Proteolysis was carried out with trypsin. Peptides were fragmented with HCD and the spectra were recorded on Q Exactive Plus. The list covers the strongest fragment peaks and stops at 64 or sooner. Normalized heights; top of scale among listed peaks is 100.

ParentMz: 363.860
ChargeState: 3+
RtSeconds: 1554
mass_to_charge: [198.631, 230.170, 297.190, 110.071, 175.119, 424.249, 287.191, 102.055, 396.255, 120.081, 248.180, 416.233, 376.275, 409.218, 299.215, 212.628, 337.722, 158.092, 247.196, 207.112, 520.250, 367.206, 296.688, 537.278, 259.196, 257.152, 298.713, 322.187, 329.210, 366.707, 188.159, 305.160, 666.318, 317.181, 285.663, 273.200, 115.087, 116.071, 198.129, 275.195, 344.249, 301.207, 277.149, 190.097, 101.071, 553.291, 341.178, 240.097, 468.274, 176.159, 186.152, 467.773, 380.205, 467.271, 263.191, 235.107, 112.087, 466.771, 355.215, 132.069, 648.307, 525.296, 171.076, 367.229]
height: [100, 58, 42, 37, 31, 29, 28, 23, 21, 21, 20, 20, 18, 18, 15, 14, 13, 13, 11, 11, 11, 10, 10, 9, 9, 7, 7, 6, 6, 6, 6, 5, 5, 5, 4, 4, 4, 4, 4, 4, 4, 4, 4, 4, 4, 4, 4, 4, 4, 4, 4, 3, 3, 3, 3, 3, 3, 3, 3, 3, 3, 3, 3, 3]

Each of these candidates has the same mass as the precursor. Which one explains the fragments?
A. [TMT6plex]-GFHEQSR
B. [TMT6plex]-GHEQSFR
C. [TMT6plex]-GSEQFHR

Best fit: B

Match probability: 99%
Interpreted peaks:
230.17	tag ion
110.07	Imm-H
175.12	y1
424.25	b2
287.19	b1
102.06	Imm-E
396.26	a2
120.08	Imm-F
409.22	y3
212.63	b2(2+)
158.09	y1-NH3
520.25	y4-NH3
537.28	y4
259.20	a1
322.19	y2
305.16	y2-NH3
666.32	y5
277.15	b3(2+)
101.07	Imm-Q
553.29	b3
341.18	b4(2+)
112.09	Imm-R-NH3
648.31	y5-H2O
525.30	a3